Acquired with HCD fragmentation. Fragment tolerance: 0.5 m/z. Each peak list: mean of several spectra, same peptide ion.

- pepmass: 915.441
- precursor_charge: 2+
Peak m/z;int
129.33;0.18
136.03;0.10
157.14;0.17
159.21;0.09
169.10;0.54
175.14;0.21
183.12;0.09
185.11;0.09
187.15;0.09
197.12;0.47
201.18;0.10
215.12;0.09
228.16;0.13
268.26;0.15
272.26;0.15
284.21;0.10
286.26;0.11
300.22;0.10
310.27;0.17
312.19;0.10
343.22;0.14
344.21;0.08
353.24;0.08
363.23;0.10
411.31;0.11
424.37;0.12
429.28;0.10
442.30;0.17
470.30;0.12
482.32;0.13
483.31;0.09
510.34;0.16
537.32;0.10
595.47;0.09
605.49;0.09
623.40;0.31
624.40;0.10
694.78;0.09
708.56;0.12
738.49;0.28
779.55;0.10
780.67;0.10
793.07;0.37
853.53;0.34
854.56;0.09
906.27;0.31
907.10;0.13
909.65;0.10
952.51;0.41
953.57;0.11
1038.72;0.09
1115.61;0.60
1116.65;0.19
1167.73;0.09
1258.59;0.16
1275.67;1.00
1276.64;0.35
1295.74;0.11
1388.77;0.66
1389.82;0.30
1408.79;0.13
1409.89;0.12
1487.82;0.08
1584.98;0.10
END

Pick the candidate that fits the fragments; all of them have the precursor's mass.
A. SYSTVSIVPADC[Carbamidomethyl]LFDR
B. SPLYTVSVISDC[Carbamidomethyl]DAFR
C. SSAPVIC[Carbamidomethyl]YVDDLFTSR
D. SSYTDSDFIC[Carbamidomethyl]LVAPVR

C, sequence SSAPVIC[Carbamidomethyl]YVDDLFTSR. Matched fragment ions of the b and y series: 2 for A, 2 for B, 16 for C and 6 for D.

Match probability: 0.99
Labelled peaks: 1275.67 y10, 1388.77 y11, 1115.61 y9, 952.51 y8, 793.07 y13^2, 1276.64 y10+i, 853.53 y7, 623.40 y5, 906.27 parent-H2O^2, 1389.82 y11+i, 738.49 y6, 175.14 b2 or y1, 1116.65 y9+i, 157.14 b2-H2O or y1-H2O, 442.30 b5, 1258.59 y10-NH3, 510.34 y4, 343.22 b4, 228.16 b3-H2O, 424.37 b5-H2O, 953.57 y8+i, 363.23 y3, 537.32 b6-H2O, 1584.98 y13, 624.40 y5+i, 136.03 immonium Y, 854.56 y7+i, 605.49 y5-H2O, 1487.82 y12